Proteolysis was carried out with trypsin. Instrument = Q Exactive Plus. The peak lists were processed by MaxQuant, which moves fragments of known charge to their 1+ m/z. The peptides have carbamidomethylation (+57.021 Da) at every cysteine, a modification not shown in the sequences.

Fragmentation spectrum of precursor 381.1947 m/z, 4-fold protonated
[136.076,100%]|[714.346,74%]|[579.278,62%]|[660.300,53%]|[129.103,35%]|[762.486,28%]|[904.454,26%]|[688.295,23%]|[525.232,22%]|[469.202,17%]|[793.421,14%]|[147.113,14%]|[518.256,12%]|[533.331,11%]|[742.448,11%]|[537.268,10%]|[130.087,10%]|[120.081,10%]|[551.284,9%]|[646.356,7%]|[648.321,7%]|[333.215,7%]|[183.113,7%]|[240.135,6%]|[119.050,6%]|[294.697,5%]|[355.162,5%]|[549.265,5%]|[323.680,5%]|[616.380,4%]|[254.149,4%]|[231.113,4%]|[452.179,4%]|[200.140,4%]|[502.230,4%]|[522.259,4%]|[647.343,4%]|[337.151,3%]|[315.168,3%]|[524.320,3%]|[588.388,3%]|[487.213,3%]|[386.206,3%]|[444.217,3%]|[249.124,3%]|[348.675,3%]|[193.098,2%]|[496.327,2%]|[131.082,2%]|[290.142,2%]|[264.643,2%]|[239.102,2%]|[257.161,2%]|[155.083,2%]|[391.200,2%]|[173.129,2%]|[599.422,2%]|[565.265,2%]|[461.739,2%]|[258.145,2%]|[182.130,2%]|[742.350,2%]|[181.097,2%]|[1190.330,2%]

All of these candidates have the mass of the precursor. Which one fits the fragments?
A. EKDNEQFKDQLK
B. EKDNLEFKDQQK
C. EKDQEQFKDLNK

Choice B, EKDNLEFKDQQK. Matched b and y ions: 3 for A, 8 for B and 3 for C.

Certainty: high, 99%
Peak identities:
120.081,imm(F)
129.103,y(1)-H2O
130.087,y(1)-NH3
147.113,y(1)
240.135,b(2)-H2O
257.161,y(2)-H2O
258.145,b(2)
315.168,y(5)-NH3 2+
323.680,y(5) 2+
355.162,b(3)-H2O
386.206,y(3)-NH3
461.739,y(7) 2+
469.202,b(4)-H2O
487.213,b(4)
518.256,y(4)
646.356,y(5)
793.421,y(6)
904.454,y(7)-H2O